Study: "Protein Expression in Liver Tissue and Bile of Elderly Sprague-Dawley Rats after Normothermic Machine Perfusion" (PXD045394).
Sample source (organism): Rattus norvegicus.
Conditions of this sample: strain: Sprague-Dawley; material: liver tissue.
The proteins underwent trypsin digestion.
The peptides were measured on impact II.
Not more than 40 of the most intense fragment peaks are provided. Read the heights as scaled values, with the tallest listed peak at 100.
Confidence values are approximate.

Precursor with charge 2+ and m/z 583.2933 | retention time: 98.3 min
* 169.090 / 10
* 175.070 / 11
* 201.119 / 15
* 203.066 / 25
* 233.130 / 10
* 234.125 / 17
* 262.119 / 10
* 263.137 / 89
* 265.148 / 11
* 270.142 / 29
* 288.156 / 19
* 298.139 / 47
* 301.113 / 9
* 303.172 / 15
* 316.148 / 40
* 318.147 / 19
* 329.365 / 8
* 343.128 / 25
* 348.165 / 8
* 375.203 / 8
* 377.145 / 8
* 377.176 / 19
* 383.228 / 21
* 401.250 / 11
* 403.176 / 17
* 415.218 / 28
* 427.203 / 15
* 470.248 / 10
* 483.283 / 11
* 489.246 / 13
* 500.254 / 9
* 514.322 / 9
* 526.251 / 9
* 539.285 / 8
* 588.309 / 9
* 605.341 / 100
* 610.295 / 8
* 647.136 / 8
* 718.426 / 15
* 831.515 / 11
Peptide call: DSIVLNFNPF
How sure: confident, 99%
Alternative assignments: -
Elemental formula: C55H80N12O16; Calculated monoisotopic mass: 1164.5815 Da; Error: -8.1 ppm; Bond coverage: 5 of 9; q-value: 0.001; Protein: Carnitine O-palmitoyltransferase 2, mitochondrial (Cpt2, P18886); Position in protein: 125-134; Organism: Rattus norvegicus; Neutral mass: 1164.572 Da; Specificity: one end was not made by the enzyme; Residues whose order the peaks leave open: D1-S2, L5-F7, P9-F10
Fragment assignments: a2 (175.07); b2 (203.07); y2 (263.14); a3 (288.16); b3-H2O (298.14); b3 (316.15); internal-LNF (375.20); y3 (377.18); b4 (415.22); internal-LNFN (489.25)